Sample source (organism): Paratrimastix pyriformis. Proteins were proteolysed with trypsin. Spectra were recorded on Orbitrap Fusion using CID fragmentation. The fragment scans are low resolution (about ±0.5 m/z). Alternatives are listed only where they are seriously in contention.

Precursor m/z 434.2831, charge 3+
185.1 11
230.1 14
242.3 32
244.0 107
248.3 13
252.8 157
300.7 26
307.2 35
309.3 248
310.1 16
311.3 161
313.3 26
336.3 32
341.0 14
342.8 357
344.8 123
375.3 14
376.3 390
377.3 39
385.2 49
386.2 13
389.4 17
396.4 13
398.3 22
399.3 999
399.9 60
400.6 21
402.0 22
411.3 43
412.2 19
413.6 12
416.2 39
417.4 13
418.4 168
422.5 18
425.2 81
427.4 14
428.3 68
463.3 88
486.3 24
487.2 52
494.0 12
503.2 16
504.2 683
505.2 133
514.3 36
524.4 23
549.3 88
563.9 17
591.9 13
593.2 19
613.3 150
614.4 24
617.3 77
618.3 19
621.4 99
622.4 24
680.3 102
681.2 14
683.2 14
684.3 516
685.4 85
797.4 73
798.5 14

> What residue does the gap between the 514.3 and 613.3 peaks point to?
The spacing comes out at 99.0. That corresponds to valine (V), residue mass 99.1.

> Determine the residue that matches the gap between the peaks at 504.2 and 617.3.
Subtraction gives 113.1, which matches the residue mass of leucine or isoleucine (L/I) (113.1).

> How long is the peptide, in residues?
It has 8 residues.

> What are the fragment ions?
252.8 y2²⁺, 307.2 b4²⁺, 309.3 y3²⁺, 342.8 b5²⁺, 344.8 y4²⁺, 376.3 y1, 377.3 y1 iso1, 399.3 b6²⁺, 463.3 b7²⁺, 487.2 y2-NH3, 504.2 y2, 505.2 y2 iso1, 514.3 b3, 613.3 b4, 614.4 b4 iso1, 617.3 y3, 618.3 y3 iso1, 684.3 b5, 685.4 b5 iso1, 797.4 b6, 798.5 b6 iso1

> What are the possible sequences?
1) (+229.16)-NLGVAIQK(+229.16) (confidence 99%)

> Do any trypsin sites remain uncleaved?
The peptide contains none.

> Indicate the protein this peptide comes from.
Uncharacterized protein (PAPYR_829, A0ABQ8UW42), residues 400 to 407.